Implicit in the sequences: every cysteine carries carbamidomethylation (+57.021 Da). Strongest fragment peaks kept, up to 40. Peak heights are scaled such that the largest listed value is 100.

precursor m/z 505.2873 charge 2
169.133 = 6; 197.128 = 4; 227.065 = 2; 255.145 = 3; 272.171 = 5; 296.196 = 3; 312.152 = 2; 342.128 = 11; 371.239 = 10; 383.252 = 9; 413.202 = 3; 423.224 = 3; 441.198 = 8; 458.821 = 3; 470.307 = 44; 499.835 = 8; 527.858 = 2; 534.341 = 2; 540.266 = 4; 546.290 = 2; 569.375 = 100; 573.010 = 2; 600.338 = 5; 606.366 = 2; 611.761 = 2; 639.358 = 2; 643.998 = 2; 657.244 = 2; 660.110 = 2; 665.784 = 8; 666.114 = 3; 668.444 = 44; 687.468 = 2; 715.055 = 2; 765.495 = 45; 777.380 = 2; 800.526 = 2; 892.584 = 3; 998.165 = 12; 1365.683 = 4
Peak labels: [(169.133, "int(PV-28)"), (197.128, "int(PV)"), (227.065, "b2-18"), (255.145, "y2-17"), (272.171, "y2"), (296.196, "int(PVV)"), (312.152, "int(DPV)"), (342.128, "b3"), (371.239, "y3"), (383.252, "y7(2+)"), (413.202, "a4"), (441.198, "b4"), (470.307, "y4"), (540.266, "b5"), (569.375, "y5"), (668.444, "y6"), (765.495, "y7")]
Proposed sequence: [Acetyl]-SDPVVVVPR
Chance of being right: 99%
Mods: acetylation on the N-terminus
Theoretical neutral mass: 1008.5604 Da
Precursor error: -0.3 ppm
Intensity explained: 80%
Backbone bonds with an ion: 6 of 8
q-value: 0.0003
Protein: CASP-like protein (LOC112281633, A0A2K1KLT6)
Measured neutral mass: 1008.560 Da

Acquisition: This sample is of Physcomitrium patens origin. Proteins were cut into peptides with trypsin. Note that the instrument was LTQ Orbitrap Velos.